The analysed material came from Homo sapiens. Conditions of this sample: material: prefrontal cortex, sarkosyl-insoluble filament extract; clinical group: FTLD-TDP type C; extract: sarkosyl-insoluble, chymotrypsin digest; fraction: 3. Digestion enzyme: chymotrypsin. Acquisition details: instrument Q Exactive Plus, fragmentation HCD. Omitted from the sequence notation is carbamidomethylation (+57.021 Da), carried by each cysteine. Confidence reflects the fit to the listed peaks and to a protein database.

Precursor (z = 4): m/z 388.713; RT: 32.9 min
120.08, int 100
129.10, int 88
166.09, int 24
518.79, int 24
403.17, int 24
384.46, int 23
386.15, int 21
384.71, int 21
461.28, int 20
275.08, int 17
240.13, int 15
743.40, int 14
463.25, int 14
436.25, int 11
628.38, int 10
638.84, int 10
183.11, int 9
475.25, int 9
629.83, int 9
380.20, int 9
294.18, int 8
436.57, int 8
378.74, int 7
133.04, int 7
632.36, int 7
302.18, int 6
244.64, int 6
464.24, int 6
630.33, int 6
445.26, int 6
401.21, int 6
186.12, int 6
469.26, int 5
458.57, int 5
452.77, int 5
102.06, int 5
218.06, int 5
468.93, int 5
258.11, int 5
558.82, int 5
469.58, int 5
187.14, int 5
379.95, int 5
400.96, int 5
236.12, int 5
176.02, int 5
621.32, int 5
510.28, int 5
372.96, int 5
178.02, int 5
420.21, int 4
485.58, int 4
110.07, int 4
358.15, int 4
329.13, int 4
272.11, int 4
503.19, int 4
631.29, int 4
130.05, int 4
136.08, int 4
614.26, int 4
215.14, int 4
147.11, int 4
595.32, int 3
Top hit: KCGGIDKRTIEKF, 99%
Mods: only the fixed ones
Chemical formula: C67H114N20O20S
Calculated monoisotopic mass: 1550.8239 Da
Share of listed intensity explained: 52%
Backbone bonds with an ion: 7 of 12
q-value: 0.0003
Order not shown by the fragments: K7-E11
What each peak is:
120.08, int 100 = imm. F
129.10, int 88 = none
166.09, int 24 = y1
518.79, int 24 = y8^2+
403.17, int 24 = b4
384.46, int 23 = parent-17^4+
386.15, int 21 = b4-17
384.71, int 21 = parent-17^4+ iso1
461.28, int 20 = y7^2+
275.08, int 17 = int CGG
240.13, int 15 = none
743.40, int 14 = none
463.25, int 14 = none
436.25, int 11 = none
628.38, int 10 = none
638.84, int 10 = none
183.11, int 9 = none
475.25, int 9 = y12^3+
629.83, int 9 = b11^2+
380.20, int 9 = none
294.18, int 8 = y2
436.57, int 8 = none
378.74, int 7 = none
133.04, int 7 = imm. C(cam)
632.36, int 7 = y11^2+
302.18, int 6 = none
244.64, int 6 = none
464.24, int 6 = none
630.33, int 6 = none
445.26, int 6 = none
401.21, int 6 = none
186.12, int 6 = none
469.26, int 5 = none
458.57, int 5 = none
452.77, int 5 = y7-17^2+
102.06, int 5 = imm. E
218.06, int 5 = int CG
468.93, int 5 = none
258.11, int 5 = none
558.82, int 5 = none
469.58, int 5 = none
187.14, int 5 = int TI-28
379.95, int 5 = none
400.96, int 5 = none
236.12, int 5 = none
176.02, int 5 = none
621.32, int 5 = b11-17^2+
510.28, int 5 = y8-17^2+
372.96, int 5 = none
178.02, int 5 = none
420.21, int 4 = none
485.58, int 4 = none
110.07, int 4 = none
358.15, int 4 = none
329.13, int 4 = b3-17
272.11, int 4 = b2-17
503.19, int 4 = none
631.29, int 4 = b6
130.05, int 4 = none
136.08, int 4 = none
614.26, int 4 = b6-17
215.14, int 4 = int TI
147.11, int 4 = none
595.32, int 3 = none